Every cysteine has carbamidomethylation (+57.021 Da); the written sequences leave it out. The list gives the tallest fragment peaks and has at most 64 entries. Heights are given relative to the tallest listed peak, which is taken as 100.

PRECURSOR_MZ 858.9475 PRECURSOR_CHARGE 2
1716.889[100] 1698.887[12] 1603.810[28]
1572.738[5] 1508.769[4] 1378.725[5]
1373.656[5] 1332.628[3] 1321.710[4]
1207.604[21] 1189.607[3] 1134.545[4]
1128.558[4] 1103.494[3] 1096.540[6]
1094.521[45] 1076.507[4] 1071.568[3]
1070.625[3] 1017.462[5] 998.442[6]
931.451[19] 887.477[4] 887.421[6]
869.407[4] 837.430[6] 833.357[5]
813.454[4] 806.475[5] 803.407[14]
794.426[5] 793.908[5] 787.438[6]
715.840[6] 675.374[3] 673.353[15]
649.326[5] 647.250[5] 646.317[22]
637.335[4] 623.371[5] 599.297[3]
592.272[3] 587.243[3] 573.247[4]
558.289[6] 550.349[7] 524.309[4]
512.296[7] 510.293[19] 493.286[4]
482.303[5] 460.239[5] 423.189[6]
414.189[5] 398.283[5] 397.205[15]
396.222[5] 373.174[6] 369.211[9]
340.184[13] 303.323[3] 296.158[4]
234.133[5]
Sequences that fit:
#1 LPEGLLYEGVWDTPK 99%
Monoisotopic mass: 1715.8770 Da | Precursor error: +2.0 ppm | Share of listed intensity explained: 58% | Backbone bonds with an ion: 8 of 14 | Protein's organism: Mus musculus | Neutral mass: 1715.880 Da | Order taken from the database: P2-E3, E8-V10, D12-K15
Fragment annotation:
mz,ion
340.184,b3
369.211,a4
397.205,b4
460.239,y4
510.293,b5
623.371,b6
646.317,y5
673.353,PEGLLY internal
931.451,y8
1071.568,b10
1076.507,y9-H2O
1094.521,y9
1189.607,y10-H2O
1207.604,y10
1603.810,y14
1716.889,prec

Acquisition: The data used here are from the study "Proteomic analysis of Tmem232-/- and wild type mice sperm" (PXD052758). Sampled organism(s): Mus musculus. The proteins were cleaved with trypsin. The measurements were made on timsTOF Pro. Fragment peaks have been charge-reduced to 1+ wherever their charge could be determined.